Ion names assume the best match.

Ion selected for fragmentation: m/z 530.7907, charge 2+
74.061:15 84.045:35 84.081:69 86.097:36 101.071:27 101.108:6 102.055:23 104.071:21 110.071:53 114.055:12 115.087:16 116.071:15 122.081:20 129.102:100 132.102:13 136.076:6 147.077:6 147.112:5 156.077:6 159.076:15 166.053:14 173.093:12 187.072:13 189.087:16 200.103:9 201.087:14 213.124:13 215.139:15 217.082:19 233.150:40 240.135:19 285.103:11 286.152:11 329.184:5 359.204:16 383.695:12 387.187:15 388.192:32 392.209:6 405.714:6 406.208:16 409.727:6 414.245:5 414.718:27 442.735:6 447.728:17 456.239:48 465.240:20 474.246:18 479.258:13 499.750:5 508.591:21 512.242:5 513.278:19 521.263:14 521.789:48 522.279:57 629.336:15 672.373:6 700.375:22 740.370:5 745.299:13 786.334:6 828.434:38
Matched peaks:
mz,ion
132.102,y1 +L
233.150,y2 +T
286.152,b2 +RE
414.245,b3 +K
629.336,b5 +SQ
700.375,b6 +A
828.434,b7 +Q
414.718,b7++
465.240,b8++ +T
215.139,y2-H2O
405.714,b7-H2O++
406.208,b7-NH3++
456.239,b8-H2O++
521.789,parent-H2O++
522.279,parent-NH3++
74.061,T immonium
84.045,E-H2O immonium
84.081,K-NH3 immonium
86.097,L/I immonium
101.071,Q immonium
101.108,K immonium
102.055,E immonium
Sequences that fit:
- REKSQAQTL	confident, 99%
Precursor mass error: -0.4 ppm
Intensity explained: 48%
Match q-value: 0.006
Protein: Centrosomal protein of 95 kDa (CEP95, Q96GE4)
Protein positions: 757-765
Species: Homo sapiens
Observed mass: 1059.567 Da

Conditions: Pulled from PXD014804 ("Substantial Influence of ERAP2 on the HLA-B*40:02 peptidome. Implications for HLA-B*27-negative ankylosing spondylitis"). The sample under study is from Homo sapiens. Experimental condition: strain: HMy2.C1R transfected with HLA-B*40:02; material: B lymphoblastoid cells; extract: HLA class I-bound peptides (W6/32 immunoaffinity, acid elution). The peptides were analyzed without enzymatic digestion. Spectra were acquired by HCD fragmentation; the instrument was Q Exactive.